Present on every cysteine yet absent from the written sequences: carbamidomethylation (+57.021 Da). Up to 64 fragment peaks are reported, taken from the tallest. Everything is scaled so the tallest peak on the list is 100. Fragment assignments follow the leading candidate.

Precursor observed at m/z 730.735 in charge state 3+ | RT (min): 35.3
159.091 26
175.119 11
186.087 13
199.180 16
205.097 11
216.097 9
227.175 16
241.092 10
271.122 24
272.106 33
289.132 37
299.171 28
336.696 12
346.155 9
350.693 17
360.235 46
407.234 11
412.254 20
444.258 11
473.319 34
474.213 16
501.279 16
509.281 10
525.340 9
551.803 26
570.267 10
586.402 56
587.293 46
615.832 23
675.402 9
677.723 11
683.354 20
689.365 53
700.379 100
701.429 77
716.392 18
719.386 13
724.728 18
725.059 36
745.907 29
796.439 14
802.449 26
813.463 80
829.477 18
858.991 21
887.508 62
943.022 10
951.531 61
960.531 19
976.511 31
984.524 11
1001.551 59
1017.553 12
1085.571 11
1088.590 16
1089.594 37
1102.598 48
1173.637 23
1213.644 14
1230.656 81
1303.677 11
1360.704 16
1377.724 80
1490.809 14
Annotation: 360.235 [y3 +GRK], 473.319 [y4 +I], 586.402 [y5 +L], 701.429 [y6 +D], 887.508 [y7 +W], 444.258 [y7 2+], 1001.551 [y8 +N], 501.279 [y8 2+], 1102.598 [y9 +T], 551.803 [y9 2+], 1173.637 [y10 +A], 1230.656 [y11 +G], 615.832 [y11 2+], 1377.724 [y12 +F], 689.365 [y12 2+], 1490.809 [y13 +I], 745.907 [y13 2+], 802.449 [y14 2+ +L], 858.991 [y15 2+ +L], 951.531 [y17 2+ +GQ], 289.132 [b2 +CK], 346.155 [b3 +G], 474.213 [b4 +Q], 587.293 [b5 +L], 700.379 [b6 +L], 350.693 [b6 2+], 813.463 [b7 +I], 407.234 [b7 2+], 960.531 [b8 +F], 1017.553 [b9 +G], 509.281 [b9 2+], 1088.590 [b10 +A], 1303.677 [b12 +TN], 984.524 [y8-NH3], 1085.571 [y9-NH3], 1360.704 [y12-NH3], 943.022 [y17-NH3 2+], 271.122 [b2-H2O], 272.106 [b2-NH3], 570.267 [b5-NH3], 683.354 [b6-NH3], 796.439 [b7-NH3], 724.728 [parent-H2O 3+], 725.059 [parent-NH3 3+], 186.087 [int GQ], 199.180 [int LL-CO], 205.097 [int FG], 216.097 [int TN], 227.175 [int LL], 299.171 [int GQL], 412.254 [int GQLL], 159.091 [imm. W]
Ranked matches:
* CKGQLLIFGATNWDLIGRK	0.99
Intensity explained: 89%
Source protein: Protein RCC2 (RCC2, Q9P258)
Organism: Homo sapiens
Residues the ladder does not order: C1-K2, G17-K19

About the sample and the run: The biological source of the sample is Homo sapiens. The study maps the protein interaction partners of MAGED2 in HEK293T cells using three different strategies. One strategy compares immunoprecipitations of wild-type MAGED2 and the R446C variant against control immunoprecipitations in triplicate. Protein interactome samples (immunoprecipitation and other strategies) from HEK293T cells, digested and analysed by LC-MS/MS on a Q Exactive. The protease here was trypsin. Fragmentation = HCD.